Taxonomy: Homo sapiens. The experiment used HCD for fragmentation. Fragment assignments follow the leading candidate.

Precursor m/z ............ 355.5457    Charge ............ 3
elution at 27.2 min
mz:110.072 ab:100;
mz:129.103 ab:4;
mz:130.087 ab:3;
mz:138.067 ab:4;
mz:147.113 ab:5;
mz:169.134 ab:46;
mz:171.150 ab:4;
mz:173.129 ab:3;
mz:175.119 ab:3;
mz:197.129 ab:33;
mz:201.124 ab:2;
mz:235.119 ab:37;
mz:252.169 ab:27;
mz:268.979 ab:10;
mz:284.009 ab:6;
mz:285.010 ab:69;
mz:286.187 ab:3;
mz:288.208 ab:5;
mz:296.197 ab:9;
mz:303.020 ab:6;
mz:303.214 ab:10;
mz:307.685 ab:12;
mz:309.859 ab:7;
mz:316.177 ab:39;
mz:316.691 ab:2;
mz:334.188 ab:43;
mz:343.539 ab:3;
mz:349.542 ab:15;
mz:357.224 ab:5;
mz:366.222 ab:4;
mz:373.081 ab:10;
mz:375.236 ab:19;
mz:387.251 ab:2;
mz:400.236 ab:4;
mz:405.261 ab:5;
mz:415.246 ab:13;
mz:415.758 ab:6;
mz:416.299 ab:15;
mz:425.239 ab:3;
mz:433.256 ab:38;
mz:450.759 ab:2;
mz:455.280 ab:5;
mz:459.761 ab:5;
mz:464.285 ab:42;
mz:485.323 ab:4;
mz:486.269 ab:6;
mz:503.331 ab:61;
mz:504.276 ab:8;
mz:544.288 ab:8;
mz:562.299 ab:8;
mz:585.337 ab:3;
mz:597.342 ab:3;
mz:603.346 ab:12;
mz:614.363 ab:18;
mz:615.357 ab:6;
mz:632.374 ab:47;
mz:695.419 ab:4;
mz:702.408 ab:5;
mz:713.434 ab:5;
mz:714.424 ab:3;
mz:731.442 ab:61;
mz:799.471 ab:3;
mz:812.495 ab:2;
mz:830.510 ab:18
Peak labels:
110.072,immonium H
129.103,y1-H2O
130.087,y1-NH3
147.113,y1
169.134,internal-PV-CO
173.129,internal-SL-CO
197.129,internal-PV
201.124,internal-SL
235.119,b2
252.169,y4++
286.187,y2-NH3
296.197,internal-PVV
303.214,y2
307.685,y5-H2O++
309.859,y8+++
316.177,b3-H2O
316.691,y5++
334.188,b3
349.542,prec-H2O+++
357.224,internal-SLR
366.222,y6++
405.261,a4
415.246,b4-H2O
415.758,y7++
416.299,y3
425.239,internal-PVVE
433.256,b4
450.759,b8-H2O++
455.280,y8-H2O++
459.761,b8++
464.285,y8++
485.323,y4-H2O
486.269,internal-ESLR
503.331,y4
544.288,b5-H2O
562.299,b5
614.363,y5-H2O
632.374,y5
713.434,y6-H2O
731.442,y6
812.495,y7-H2O
830.510,y7
First choice: HPVVESLRK
Confidence in the match: 99%
Next best: none
PTMs: none
Monoisotopic mass: 1063.6138 Da
Measured neutral mass: 1063.615 Da
Order not shown by the fragments: none